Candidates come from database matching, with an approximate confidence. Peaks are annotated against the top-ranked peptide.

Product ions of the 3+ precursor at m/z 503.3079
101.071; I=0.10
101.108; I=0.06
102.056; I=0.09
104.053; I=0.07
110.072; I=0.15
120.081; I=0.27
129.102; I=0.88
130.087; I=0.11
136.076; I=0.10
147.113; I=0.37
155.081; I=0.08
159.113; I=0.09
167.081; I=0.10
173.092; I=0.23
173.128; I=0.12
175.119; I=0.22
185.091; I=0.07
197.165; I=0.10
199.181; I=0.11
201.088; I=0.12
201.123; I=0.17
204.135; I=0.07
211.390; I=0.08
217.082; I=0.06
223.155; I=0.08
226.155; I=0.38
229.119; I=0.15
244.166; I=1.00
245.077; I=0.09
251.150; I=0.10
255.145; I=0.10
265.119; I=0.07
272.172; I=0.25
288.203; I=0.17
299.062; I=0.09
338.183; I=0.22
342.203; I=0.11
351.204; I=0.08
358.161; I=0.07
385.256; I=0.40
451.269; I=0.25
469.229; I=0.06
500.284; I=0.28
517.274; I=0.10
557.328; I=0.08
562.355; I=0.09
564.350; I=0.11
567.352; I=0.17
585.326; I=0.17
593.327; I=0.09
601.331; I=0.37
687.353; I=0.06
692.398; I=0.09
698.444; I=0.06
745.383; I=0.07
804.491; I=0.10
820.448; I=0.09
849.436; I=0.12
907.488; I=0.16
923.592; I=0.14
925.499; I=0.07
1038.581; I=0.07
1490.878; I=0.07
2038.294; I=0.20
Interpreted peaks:
y1 +K: 147.113
y2 +P: 244.166
y6: 698.444
y8 +PK: 923.592
b5: 585.326
b8 +PKD: 925.499
b9 +I: 1038.581
y1-H2O: 129.102
y1-NH3: 130.087
y2-H2O: 226.155
y10-H2O²⁺: 567.352
b4-NH3: 469.229
b8-H2O: 907.488
a1: 101.108
a5: 557.328
internal DIL: 342.203
internal IDE: 358.161
imm E: 102.056
Leading candidate: KIDEVPKDILIPK [0.99]
Chemical formula: C70H122N16O20 | Calculated mass: 1506.9021 Da | Explained intensity: 40% | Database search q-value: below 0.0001 | Species: Bacillus subtilis | Order not fixed by the main ion series: K1-V5, P6-K7

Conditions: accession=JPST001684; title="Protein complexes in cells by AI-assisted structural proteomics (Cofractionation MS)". The sample was prepared from Bacillus subtilis subsp. subtilis str. 168. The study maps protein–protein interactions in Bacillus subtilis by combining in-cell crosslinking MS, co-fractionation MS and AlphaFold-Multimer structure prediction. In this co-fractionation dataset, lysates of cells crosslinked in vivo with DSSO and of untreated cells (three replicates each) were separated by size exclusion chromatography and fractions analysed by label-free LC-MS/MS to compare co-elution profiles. Sample conditions: strain: 168. Enzymatic digestion was performed using trypsin. Spectra were acquired on Q Exactive.